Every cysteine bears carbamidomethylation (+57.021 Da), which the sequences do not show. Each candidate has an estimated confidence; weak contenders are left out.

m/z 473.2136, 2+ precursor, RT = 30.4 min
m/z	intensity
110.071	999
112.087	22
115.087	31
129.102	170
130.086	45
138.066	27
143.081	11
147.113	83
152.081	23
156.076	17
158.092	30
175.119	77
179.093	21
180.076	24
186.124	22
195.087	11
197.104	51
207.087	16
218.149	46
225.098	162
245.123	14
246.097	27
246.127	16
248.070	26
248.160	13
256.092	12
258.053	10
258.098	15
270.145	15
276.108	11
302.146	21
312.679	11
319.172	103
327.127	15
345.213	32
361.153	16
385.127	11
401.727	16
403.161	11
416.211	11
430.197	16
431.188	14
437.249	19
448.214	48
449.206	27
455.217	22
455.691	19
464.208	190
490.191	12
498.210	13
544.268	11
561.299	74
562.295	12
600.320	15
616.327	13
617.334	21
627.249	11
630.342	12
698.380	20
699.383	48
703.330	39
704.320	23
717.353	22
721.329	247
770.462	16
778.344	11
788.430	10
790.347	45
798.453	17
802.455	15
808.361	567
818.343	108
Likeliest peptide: HSCLEGSR (high, 99%)
Precursor mass error: -0.8 ppm
Share of listed intensity explained: 69%
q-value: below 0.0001
Protein match: Nuclear receptor 2C2-associated protein (Nr2c2ap, Q3TV70)
Position in protein: 74-81
Species: Mus musculus
Residues whose order the peaks leave open: G6-S7
Fragment assignments: 110.07 imm. H, 808.36 y7, 721.33 y6, 464.21 parent-H2O++, 225.10 b2, 319.17 y3, 175.12 y1, 561.30 y5, 197.10 a2, 448.21 y4, 790.35 y7-H2O, 158.09 y1-NH3, 248.07 internal SC, 112.09 imm. R-NH3, 302.15 y3-NH3, 207.09 b2-H2O, 361.15 internal SCL, 431.19 y4-NH3, 245.12 y2-NH3, 498.21 b4, 403.16 internal CLE, 627.25 b5, 385.13 b3, 544.27 y5-NH3

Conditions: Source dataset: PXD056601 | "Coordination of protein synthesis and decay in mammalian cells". The analysed material came from Mus musculus. FASP digestion (TCEP reduction, iodoacetamide alkylation, trypsin/LysC), C18 StageTip desalting; nanoLC on 50 cm C18 column, 150 min gradient, Orbitrap Exploris 480, data-dependent HCD acquisition, label-free quantification. Digestion enzyme: trypsin. Spectra from Orbitrap Exploris 480, fragmentation method HCD.